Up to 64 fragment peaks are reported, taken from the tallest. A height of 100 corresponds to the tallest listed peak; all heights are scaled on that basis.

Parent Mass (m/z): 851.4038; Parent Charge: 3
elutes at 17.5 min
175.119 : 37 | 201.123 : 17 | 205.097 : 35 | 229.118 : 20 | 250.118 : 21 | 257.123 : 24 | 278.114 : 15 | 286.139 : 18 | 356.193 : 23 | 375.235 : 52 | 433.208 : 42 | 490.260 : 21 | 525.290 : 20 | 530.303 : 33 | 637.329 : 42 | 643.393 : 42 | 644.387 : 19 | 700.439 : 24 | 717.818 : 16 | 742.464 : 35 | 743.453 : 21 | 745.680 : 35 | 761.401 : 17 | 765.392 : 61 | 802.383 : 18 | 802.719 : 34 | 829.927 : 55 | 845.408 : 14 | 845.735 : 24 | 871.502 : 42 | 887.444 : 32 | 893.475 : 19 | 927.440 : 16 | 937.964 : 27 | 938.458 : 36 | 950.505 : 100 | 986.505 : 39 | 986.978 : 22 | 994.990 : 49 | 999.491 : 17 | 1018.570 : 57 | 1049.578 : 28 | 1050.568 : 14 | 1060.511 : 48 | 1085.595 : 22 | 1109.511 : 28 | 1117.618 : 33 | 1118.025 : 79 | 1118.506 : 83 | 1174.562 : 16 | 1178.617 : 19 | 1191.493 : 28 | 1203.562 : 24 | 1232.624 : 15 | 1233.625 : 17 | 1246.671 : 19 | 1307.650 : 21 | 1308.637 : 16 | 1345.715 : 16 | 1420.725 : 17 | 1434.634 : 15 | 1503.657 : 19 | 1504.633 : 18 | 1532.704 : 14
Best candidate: FGIDMNTDHTLEEVGKQFDVTR - 0.99
Formula: C110H170N30O38S | Calculated mass: 2551.2013 Da
Peak annotations: 175.12 y1+ | 375.24 y3+ | 490.26 y4+ | 637.33 y5+ | 765.39 y6+ | 893.48 y7+ | 950.51 y8+ | 1049.58 y9+ | 525.29 y9++ | 1178.62 y10+ | 1307.65 y11+ | 1420.73 y12+ | 761.40 y13++ | 829.93 y14++ | 887.44 y15++ | 937.96 y16++ | 994.99 y17++ | 1060.51 y18++ | 1118.03 y19++ | 745.68 y19+++ | 1174.56 y20++ | 802.38 y21+++ | 205.10 b2+ | 433.21 b4+ | 1503.66 b13+ | 1109.51 y19-NH3++ | 845.41 parent-H2O+++ | 845.74 parent-NH3+++ | 201.12 VT internal | 229.12 ID internal | 286.14 GID internal | 802.72 y21+++ iso1 | 938.46 y16++ iso1

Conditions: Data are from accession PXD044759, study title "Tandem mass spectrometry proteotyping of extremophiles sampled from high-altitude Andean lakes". Environmental isolates cultivated from high-altitude Andean lakes were identified by tandem mass spectrometry proteotyping and compared with 16S rRNA gene sequencing. This dataset holds the shotgun proteome of isolate SS13, a potential new genus related to Chromatiaceae/Alteromonadaceae, searched against a Rheinheimera pan-proteome and its own genome-derived database. The peptides result from digestion with trypsin. MS used: Q Exactive HF.